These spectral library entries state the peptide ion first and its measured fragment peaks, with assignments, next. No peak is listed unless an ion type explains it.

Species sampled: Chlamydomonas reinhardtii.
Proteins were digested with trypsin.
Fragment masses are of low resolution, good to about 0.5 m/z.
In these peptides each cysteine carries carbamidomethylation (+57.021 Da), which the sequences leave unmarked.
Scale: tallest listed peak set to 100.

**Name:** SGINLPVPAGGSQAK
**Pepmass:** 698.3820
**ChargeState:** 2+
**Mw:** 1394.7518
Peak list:
354.17; 4 b4-H2O
372.16; 4 b4
457.23; 10 a5
467.23; 4 b5-H2O
468.21; 18 b5-NH3
485.24; 28 b5
486.08; 5 b5 13C
547.26; 4 y6
582.42; 4 b6
715.34; 30 y8
716.34; 10 y8 13C
911.48; 100 y10
912.50; 29 y10 13C
1024.60; 6 y11
END
Confidence: confident

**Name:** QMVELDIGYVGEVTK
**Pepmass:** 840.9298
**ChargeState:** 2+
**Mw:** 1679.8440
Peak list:
533.24; 28 y5
584.31; 16 b5-NH3
632.45; 12 y6
795.36; 21 y7
812.37; 15 b7-NH3
829.40; 26 b7
832.23; 100 p-H2O^2
852.49; 40 y8
965.57; 18 y9
966.58; 13 y9 13C
1080.55; 49 y10
1081.62; 12 y10 13C
1322.64; 20 y12
END
Confidence: confident

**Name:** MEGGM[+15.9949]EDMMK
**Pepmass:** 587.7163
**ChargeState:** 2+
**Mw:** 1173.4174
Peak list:
233.11; 15 a2
261.12; 26 b2
318.20; 4 b3
409.22; 6 y3
522.32; 12 b5
578.96; 38 p-H2O^2
653.22; 5 y5
766.29; 5 b7
800.37; 4 y6
857.40; 7 y7
914.41; 100 y8
915.39; 61 y8 13C
1028.36; 4 b9
1043.48; 14 y9
1044.44; 6 y9 13C
END
Confidence: confident